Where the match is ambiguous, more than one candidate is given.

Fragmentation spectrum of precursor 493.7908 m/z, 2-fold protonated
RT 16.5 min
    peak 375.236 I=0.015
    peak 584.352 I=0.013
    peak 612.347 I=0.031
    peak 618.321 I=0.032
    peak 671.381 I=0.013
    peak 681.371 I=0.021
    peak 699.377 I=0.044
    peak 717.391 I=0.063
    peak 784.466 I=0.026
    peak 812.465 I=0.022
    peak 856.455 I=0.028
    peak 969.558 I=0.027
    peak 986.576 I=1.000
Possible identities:
- LRVNESIR (99%)
Modifications: none
Chemical formula: C41H75N15O13
Calculated monoisotopic mass: 985.5669 Da
Precursor error: +0.2 ppm
Bond coverage: 5 of 7
Species: Flavobacterium johnsoniae
Measured neutral mass: 985.567 Da
Fragment ions: 986.576 [parent+]; 717.391 [y6+]; 699.377 [b6+]; 618.321 [y5+]; 612.347 [b5+]; 784.466 [a7+]; 812.465 [b7+]; 681.371 [b6-H2O+]; 375.236 [y3+]; 671.381 [a6+]; 584.352 [a5+]

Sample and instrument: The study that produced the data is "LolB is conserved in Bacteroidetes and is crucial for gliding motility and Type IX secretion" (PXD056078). The specimen is from Flavobacterium johnsoniae. Proteins were proteolysed with trypsin. Note that the instrument was timsTOF Pro.